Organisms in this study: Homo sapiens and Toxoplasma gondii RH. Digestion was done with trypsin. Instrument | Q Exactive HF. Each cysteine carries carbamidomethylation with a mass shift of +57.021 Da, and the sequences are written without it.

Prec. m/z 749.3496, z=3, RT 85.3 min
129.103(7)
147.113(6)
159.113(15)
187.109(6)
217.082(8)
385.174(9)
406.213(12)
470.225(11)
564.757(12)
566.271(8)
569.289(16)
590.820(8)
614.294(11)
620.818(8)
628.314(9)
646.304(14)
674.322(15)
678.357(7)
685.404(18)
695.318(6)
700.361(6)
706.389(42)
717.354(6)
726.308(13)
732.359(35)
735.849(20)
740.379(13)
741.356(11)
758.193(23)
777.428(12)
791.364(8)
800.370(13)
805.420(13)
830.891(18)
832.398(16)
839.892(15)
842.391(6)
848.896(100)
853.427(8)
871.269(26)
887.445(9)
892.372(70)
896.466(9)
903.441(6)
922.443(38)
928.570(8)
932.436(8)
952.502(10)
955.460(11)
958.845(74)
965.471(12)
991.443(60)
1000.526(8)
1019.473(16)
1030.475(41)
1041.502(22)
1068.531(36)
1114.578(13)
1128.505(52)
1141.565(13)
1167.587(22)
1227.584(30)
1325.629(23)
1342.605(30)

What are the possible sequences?
SVSEFPEKDVHVCYYCVK (very high)

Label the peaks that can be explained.
- y1-H2O, 129.10
- y1, 147.11
- a2, 159.11
- b2, 187.11
- int. SE, 217.08
- b4-H2O, 385.17
- y3, 406.21
- int. PEKD, 470.23
- y8++, 564.76
- y4, 569.29
- y9++, 614.29
- b11++, 628.31
- y11++, 735.85
- y12-H2O++, 791.36
- y12++, 800.37
- y13-H2O++, 839.89
- y13++, 848.90
- y6, 892.37
- y14++, 922.44
- y7, 991.44
- b9, 1019.47
- y16++, 1030.48
- y8, 1128.51
- y9, 1227.58
- y10, 1342.61

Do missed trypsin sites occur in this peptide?
1, after K8.

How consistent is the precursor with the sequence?
A theoretical m/z of 749.3467 puts the error at +3.8 ppm.